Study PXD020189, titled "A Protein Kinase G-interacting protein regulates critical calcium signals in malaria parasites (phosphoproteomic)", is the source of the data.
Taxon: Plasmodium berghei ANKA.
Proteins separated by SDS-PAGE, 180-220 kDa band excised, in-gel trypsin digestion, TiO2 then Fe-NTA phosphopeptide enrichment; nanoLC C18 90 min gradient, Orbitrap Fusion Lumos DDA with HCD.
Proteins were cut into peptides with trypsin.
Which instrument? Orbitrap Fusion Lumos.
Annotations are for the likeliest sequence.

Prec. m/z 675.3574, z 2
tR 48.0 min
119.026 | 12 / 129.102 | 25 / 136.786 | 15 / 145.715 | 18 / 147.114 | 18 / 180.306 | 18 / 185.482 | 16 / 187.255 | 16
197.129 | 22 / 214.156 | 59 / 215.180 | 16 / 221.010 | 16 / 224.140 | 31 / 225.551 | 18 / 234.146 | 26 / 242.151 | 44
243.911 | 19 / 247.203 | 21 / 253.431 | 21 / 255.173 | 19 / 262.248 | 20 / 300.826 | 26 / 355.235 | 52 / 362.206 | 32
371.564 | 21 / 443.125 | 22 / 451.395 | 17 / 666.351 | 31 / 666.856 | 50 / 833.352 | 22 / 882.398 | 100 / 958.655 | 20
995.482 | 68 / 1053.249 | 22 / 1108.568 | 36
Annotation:
129.10: y1-H2O+
147.11: y1+
214.16: a2+
224.14: b2-H2O+
234.15: y2+
242.15: b2+
355.24: b3+
362.21: y3+
666.35: prec-H2O++
666.86: prec-H2O++ M+1
882.40: y7+
995.48: y8+
1108.57: y9+
Candidates:
1. QLLLNNYEQSK - 0.99
Molecular formula: C59H96N16O20 | Theoretical neutral mass: 1348.6987 Da | Share of listed intensity explained: 58% | Source protein: Alpha/beta hydrolase (PBANKA_1322000, A0A509APL2) | Residues: 656-666 | Precursor neutral mass: 1348.700 Da